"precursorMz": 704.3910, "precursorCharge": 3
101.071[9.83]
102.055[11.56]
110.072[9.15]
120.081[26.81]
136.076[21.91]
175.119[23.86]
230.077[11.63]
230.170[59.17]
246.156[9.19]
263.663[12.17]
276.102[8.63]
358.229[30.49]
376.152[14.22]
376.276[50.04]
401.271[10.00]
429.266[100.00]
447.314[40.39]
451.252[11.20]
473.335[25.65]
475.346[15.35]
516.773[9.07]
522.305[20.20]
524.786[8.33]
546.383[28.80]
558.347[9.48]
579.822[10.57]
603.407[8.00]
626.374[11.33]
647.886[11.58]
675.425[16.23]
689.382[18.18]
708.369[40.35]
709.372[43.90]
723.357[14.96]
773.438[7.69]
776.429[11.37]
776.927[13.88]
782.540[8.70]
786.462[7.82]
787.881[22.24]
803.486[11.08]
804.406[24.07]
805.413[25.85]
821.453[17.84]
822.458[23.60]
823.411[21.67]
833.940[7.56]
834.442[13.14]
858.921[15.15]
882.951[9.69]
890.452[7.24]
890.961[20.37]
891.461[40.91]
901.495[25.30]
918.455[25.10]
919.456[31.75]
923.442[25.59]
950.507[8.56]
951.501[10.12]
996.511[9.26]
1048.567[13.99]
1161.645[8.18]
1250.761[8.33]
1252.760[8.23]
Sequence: [TMT6plex]-NLTTNQFLM[Oxidation]QEVAK[TMT6plex]
Confidence: 0.99
Modifications: a TMT 6/10/11-plex tag on the N-terminus, oxidation on M9 and a TMT 6/10/11-plex tag on K14
Elemental formula: C87[13C]8H157N21[15N]2O28S
Precursor error: +0.6 ppm
Bond coverage: 10 of 13
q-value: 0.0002
Protein: Family with sequence similarity 120 member C (Fam120c, A0A8I6A052)
Protein positions: 420-433
Taxon: Rattus norvegicus
Observed mass: 2110.151 Da
Ions assigned:
101.071[9.83] (Imm-Q)
102.055[11.56] (Imm-E)
110.072[9.15] (unassigned)
120.081[26.81] (Imm-F)
136.076[21.91] (unassigned)
175.119[23.86] (unassigned)
230.077[11.63] (unassigned)
230.170[59.17] (intact tag)
246.156[9.19] (unassigned)
263.663[12.17] (unassigned)
276.102[8.63] (unassigned)
358.229[30.49] (unassigned)
376.152[14.22] (unassigned)
376.276[50.04] (y1)
401.271[10.00] (unassigned)
429.266[100.00] (unassigned)
447.314[40.39] (y2)
451.252[11.20] (unassigned)
473.335[25.65] (unassigned)
475.346[15.35] (unassigned)
516.773[9.07] (unassigned)
522.305[20.20] (unassigned)
524.786[8.33] (unassigned)
546.383[28.80] (y3)
558.347[9.48] (b3)
579.822[10.57] (unassigned)
603.407[8.00] (unassigned)
626.374[11.33] (unassigned)
647.886[11.58] (unassigned)
675.425[16.23] (y4)
689.382[18.18] (unassigned)
708.369[40.35] (unassigned)
709.372[43.90] (unassigned)
723.357[14.96] (unassigned)
773.438[7.69] (b5)
776.429[11.37] (unassigned)
776.927[13.88] (unassigned)
782.540[8.70] (unassigned)
786.462[7.82] (y5-NH3)
787.881[22.24] (unassigned)
803.486[11.08] (y5)
804.406[24.07] (unassigned)
805.413[25.85] (unassigned)
821.453[17.84] (unassigned)
822.458[23.60] (unassigned)
823.411[21.67] (unassigned)
833.940[7.56] (unassigned)
834.442[13.14] (unassigned)
858.921[15.15] (unassigned)
882.951[9.69] (unassigned)
890.452[7.24] (unassigned)
890.961[20.37] (unassigned)
891.461[40.91] (unassigned)
901.495[25.30] (b6)
918.455[25.10] (unassigned)
919.456[31.75] (unassigned)
923.442[25.59] (unassigned)
950.507[8.56] (unassigned)
951.501[10.12] (unassigned)
996.511[9.26] (unassigned)
1048.567[13.99] (b7)
1161.645[8.18] (b8)
1250.761[8.33] (unassigned)
1252.760[8.23] (unassigned)
Probable second peptide in the scan: [TMT6plex]-QAPYDNLNDK[TMT6plex]DQELGEYLAR (4+), giving y1 175.119, y2 246.156, b2 429.266, y4 522.305, b4 689.382, y6 708.369, b5 804.406, y7 821.453, b6 918.455

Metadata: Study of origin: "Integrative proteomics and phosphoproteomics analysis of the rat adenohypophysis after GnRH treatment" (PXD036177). The sample analysed here came from Rattus norvegicus. Sample details: material: adenohypophysis; multiplexed conditions: negative control and GnRH (gonadorelin) treated. Enzyme used for proteolysis: trypsin. Acquisition: HCD on Q Exactive HF.